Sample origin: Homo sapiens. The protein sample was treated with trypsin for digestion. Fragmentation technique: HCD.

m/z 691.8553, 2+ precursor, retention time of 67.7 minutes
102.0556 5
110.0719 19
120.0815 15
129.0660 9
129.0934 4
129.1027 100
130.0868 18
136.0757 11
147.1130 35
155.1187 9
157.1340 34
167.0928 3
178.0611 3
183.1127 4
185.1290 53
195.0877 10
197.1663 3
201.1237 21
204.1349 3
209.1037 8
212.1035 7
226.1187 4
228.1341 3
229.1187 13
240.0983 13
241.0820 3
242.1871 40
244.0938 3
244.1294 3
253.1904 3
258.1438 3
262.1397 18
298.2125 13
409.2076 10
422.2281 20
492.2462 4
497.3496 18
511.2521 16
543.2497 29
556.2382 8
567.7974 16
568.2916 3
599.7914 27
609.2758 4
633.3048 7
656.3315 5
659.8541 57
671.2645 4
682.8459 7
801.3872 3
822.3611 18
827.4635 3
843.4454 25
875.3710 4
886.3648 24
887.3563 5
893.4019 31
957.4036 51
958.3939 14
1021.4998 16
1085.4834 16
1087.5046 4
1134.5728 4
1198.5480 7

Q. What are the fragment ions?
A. 120.0815 F immonium; 129.1027 y1-H2O; 130.0868 y1-NH3; 147.1130 y1; 157.1340 a2; 185.1290 b2; 242.1871 internal-LK; 244.0938 internal-QD; 244.1294 y2-H2O; 262.1397 y2; 298.2125 b3; 409.2076 y3; 492.2462 y4-CH4SO; 497.3496 b5; 511.2521 y9-CH4SO²⁺; 543.2497 y9²⁺; 556.2382 y4; 567.7974 y10-CH4SO²⁺; 599.7914 y10²⁺; 656.3315 y11²⁺; 659.8541 precursor-CH4SO²⁺; 671.2645 y5; 682.8459 precursor-H2O²⁺; 822.3611 y7-CH4SO; 827.4635 b8; 886.3648 y7; 893.4019 y8-CH4SO; 957.4036 y8; 1021.4998 y9-CH4SO; 1085.4834 y9; 1134.5728 y10-CH4SO

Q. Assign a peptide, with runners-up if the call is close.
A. ALLKASQDM(+15.99)FDK, 0.99